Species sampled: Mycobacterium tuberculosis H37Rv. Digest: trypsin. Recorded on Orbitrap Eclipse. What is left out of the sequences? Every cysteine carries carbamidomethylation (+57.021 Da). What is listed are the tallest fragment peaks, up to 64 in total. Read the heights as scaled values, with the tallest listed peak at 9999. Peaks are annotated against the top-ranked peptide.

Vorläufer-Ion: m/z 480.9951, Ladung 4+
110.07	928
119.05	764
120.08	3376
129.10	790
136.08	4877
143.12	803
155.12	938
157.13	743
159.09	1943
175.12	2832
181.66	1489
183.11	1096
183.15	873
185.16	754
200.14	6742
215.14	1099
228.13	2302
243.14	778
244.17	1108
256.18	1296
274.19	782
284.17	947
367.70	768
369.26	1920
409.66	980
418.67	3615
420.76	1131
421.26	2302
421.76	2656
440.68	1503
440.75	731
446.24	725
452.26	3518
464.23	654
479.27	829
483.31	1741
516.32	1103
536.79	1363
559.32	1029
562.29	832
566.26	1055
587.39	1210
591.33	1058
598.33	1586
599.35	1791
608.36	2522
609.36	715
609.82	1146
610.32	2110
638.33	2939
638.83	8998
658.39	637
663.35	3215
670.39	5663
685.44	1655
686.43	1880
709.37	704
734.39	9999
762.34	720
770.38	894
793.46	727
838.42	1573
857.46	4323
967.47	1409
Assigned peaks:
y2 +HK 284.17
y4 +PA 452.26
y6 +AW 709.37
y7 +E 838.42
y8 +E 967.47
b2 +RV 256.18
b3 +L 369.26
b4 +N 483.31
b5 +D 598.33
b7 +DG 770.38
y1-H2O 129.10
b2-NH3 2+ 120.08
imm H 110.07
imm W 159.09
Best match: RVLNDDGAIEEAWPAHK [near certain, 99%]
PTMs: none
Elemental formula: C84H129N25O27
Theoretical neutral mass: 1919.9490 Da
Precursor error: +1.2 ppm
Intensity explained: 18%
Backbone bonds with an ion: 10 of 16
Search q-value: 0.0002
Taxon: Mycobacterium tuberculosis
Measured neutral mass: 1919.951 Da
Order not fixed by the main ion series: R1-V2, D6-G7, A8-I9, A12-W13, P14-A15, H16-K17